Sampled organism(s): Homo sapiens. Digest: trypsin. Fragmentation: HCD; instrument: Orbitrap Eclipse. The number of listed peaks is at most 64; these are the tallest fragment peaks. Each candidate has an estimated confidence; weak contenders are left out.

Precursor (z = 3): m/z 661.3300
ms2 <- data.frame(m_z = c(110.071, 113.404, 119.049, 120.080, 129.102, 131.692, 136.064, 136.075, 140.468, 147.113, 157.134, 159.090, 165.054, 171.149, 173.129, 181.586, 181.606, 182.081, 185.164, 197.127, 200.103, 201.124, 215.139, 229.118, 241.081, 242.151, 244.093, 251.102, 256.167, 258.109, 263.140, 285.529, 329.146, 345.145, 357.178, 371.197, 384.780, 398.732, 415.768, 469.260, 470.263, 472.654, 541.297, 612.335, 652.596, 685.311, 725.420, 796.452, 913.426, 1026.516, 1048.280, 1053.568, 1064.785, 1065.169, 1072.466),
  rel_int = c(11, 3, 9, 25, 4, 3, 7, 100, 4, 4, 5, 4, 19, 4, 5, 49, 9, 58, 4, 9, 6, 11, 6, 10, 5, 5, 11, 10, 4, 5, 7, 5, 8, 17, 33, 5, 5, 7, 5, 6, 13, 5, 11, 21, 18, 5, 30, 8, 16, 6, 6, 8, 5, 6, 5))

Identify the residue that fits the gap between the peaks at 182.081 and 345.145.
The step is 163.064; tyrosine (Y) has residue mass 163.063 and matches it.

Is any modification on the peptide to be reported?
None.

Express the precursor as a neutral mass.
The expression (m/z − 1.00728) × 3 evaluates to 1980.968 Da.

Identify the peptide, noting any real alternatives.
VEQIAAIAQELNELDYY
Conf.: 99%
Alternatives: none close

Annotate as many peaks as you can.
imm. Y = 136.075 | y1 = 182.081 | int. AQ = 200.103 | a2 = 201.124 | b2 = 229.118 | int. QI = 242.151 | int. NE = 244.093 | int. IAA = 256.167 | int. EQ = 258.109 | int. AQE = 329.146 | y2 = 345.145 | b3 = 357.178 | b4 = 470.263 | b5 = 541.297 | b6 = 612.335 | b7 = 725.420 | b8 = 796.452 | b10 = 1053.568

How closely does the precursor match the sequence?
The theoretical m/z is 661.3300, which gives an error of +0.1 ppm.

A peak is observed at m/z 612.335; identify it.
Identity of m/z 612.335: b6 - the first 6 residues (VEQIAA), charge 1+.

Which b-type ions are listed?
b2, b3, b4, b5, b6, b7, b8 and b10.